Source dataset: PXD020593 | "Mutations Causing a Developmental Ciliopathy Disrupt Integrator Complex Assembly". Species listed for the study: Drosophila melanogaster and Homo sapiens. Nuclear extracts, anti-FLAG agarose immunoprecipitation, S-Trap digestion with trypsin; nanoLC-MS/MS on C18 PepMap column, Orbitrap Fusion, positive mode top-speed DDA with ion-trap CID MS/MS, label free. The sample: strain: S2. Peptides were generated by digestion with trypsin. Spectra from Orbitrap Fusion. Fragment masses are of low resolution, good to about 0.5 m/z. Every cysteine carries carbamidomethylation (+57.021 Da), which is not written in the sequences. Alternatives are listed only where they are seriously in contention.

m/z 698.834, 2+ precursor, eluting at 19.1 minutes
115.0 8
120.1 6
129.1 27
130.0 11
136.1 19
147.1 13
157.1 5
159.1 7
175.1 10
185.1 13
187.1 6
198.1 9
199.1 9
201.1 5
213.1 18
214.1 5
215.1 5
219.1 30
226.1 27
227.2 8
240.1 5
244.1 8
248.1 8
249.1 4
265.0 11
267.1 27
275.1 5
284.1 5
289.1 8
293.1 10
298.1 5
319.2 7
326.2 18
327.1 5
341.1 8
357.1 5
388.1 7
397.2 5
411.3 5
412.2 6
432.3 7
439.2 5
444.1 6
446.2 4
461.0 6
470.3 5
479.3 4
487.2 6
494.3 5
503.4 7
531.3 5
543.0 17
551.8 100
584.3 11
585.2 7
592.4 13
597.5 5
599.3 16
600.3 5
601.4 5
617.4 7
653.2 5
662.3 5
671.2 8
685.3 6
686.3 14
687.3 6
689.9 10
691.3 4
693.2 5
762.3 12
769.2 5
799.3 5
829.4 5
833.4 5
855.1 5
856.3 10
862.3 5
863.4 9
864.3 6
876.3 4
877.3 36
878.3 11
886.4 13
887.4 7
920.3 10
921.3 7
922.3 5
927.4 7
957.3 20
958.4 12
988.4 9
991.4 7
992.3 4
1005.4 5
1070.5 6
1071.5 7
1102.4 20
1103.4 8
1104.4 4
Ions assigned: 175.1 y1 +R, 599.3 y5, 686.3 y6 +S, 833.4 y7 +M[Oxidation], 920.3 y8 +S, 293.1 b2 +EY, 157.1 y1-H2O, 289.1 y2-NH3, 275.1 b2-H2O, 693.2 b6-H2O, 877.3 b8-H2O, 265.0 a2, 689.9 parent-H2O(2+), 136.1 Imm-Y, 600.3 y5 M+1, 687.3 y6 M+1, 878.3 b8-H2O M+1, 921.3 y8 M+1
ID: EYLASM[Oxidation]SPPVMR
How sure: 90%
Not ruled out: none found
Modifications: oxidation on M6 | Elemental formula: C60H97N15O19S2 | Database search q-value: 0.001 | Protein's organism: Drosophila melanogaster | Observed mass: 1395.653 Da